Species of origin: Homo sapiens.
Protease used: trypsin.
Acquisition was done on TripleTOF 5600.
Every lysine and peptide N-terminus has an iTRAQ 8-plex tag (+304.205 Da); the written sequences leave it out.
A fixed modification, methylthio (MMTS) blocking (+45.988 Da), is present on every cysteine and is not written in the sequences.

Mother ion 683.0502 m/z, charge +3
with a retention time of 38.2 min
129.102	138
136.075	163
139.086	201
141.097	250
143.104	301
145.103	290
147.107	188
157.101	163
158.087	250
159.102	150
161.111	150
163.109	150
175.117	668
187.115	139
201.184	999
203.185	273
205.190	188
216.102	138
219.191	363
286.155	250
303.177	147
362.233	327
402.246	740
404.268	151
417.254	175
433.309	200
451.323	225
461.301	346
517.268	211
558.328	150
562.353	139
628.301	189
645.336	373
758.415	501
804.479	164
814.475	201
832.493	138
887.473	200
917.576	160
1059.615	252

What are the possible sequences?
RNLGSINTELQDVQR
Estimated confidence: good, 90%
Other possibilities: nothing close

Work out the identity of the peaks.
ion	m/z
y1 +R	175.12
y2 +Q	303.18
y3 +V	402.25
y4 +D	517.27
y5 +Q	645.34
y6 +L	758.42
y7 +E	887.47
b5	832.49
b7 +IN	1059.62
y2-NH3	286.16
y5-NH3	628.30
b2-NH3	558.33
b5-H2O	814.48

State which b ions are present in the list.
b5 and b7.

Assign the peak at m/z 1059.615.
That peak, m/z 1059.615, is b7: the first 7 residues (RNLGSIN), charge 1+.

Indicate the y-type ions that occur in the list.
y1, y2, y3, y4, y5, y6 and y7.